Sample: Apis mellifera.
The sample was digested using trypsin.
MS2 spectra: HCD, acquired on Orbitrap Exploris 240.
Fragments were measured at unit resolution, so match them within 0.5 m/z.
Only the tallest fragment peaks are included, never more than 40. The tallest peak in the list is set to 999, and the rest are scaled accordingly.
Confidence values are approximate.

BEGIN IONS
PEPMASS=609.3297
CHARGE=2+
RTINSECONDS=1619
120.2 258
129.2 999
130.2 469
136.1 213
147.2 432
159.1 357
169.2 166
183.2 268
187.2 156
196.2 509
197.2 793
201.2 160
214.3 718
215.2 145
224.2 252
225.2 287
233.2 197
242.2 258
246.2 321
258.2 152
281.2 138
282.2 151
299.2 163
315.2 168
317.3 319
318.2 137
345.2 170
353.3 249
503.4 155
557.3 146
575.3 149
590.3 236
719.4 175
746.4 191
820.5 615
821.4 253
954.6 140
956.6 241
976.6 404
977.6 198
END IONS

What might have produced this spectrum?
- QLGVTESWAVK, 99%

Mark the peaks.
129.2 [y1-H2O], 147.2 [y1], 159.1 [Imm-W], 214.3 [a2], 224.2 [b2-H2O], 225.2 [b2-NH3], 242.2 [b2], 246.2 [y2], 281.2 [b3-H2O], 282.2 [b3-NH3], 299.2 [b3], 317.3 [y3], 503.4 [y4], 590.3 [y5], 719.4 [y6], 820.5 [y7], 821.4 [y7 M+1], 976.6 [y9], 977.6 [y9 M+1]

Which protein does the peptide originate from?
T-complex protein 1 subunit beta (409809, A0A7M7R5N3), residues 489 to 499.